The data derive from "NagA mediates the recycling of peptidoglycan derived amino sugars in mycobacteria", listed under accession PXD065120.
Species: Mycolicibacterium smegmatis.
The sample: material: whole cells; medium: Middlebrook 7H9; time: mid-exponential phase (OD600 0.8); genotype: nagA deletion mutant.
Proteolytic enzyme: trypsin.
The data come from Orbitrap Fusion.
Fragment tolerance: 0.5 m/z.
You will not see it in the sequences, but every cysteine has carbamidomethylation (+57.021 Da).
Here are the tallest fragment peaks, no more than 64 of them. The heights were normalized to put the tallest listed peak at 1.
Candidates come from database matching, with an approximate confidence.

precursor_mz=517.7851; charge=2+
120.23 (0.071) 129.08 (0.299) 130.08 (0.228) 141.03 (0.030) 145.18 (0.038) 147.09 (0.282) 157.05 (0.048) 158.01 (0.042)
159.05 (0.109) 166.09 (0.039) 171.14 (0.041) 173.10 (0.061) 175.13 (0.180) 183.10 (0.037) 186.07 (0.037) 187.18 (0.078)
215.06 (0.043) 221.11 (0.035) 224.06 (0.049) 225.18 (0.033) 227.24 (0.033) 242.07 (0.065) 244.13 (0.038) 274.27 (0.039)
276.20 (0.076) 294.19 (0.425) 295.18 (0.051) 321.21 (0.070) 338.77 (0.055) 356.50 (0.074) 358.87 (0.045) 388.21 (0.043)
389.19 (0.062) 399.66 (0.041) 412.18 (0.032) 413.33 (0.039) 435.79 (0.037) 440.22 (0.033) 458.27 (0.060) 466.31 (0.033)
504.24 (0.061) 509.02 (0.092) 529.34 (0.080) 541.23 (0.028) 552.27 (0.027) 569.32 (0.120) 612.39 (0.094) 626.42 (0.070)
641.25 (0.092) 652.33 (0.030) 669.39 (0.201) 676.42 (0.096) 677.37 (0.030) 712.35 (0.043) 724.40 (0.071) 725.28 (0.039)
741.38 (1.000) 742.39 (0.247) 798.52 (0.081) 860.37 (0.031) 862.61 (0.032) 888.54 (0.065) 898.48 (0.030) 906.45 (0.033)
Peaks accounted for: 147.09 -> y1 +K, 294.19 -> y2 +F, 466.31 -> y4 +GD, 440.22 -> b4, 569.32 -> b5 +E, 626.42 -> b6 +G, 741.38 -> b7 +D, 888.54 -> b8 +F, 276.20 -> y2-H2O, 552.27 -> b5-NH3, 724.40 -> b7-NH3, 129.08 -> a1 or y1-H2O, 509.02 -> prec-H2O^2, 120.23 -> Imm-F, 725.28 -> b7-NH3 iso1, 742.39 -> b7 iso1
Possible peptides: {"RLGIEGDFK": "99%"}
Modifications: none; Molecular formula: C46H75N13O14; Monoisotopic mass: 1033.5556 Da; Precursor mass error: +0.0 ppm; Source protein: Acetylglutamate kinase (argB, A0QYT0); Observed mass: 1033.556 Da; Residues whose order the peaks leave open: R1-I4